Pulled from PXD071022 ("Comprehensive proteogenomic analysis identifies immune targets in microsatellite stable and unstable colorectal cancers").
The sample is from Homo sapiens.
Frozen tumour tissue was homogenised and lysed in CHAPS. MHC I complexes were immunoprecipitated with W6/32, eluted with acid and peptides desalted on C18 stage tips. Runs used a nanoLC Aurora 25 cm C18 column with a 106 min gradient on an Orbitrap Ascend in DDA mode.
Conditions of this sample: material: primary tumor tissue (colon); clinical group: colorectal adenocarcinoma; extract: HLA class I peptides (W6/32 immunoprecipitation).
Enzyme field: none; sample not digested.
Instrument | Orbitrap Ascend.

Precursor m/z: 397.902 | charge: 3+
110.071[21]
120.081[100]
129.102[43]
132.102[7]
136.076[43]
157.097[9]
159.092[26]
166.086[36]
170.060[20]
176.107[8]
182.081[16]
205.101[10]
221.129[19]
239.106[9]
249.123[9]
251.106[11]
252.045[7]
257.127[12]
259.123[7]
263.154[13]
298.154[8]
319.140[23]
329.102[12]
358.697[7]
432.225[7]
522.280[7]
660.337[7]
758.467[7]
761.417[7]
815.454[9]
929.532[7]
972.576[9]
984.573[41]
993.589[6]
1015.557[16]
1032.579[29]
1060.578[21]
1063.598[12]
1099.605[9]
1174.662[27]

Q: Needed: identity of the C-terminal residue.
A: Tyrosine, Y.

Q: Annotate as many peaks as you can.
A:
mz,ion
182.081,y1+ +Y
319.140,y2+ +H
432.225,y3+ +I
660.337,y5+ +DI
1063.598,y8+ +KFK
129.102,b2++ +KK
993.589,b8-NH3+
110.071,H immonium
120.081,F immonium
136.076,Y immonium

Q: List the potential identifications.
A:
* KKFKDIIHY (confidence 99%)

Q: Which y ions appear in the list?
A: y1, y2, y3, y5 and y8.

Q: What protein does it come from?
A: Nucleolar protein 8 (NOL8, Q76FK4), residues 939 to 947.

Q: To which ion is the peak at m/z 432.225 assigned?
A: The annotation at m/z 432.225 is y3+, which stands for the last 3 residues (IHY), charge 1+.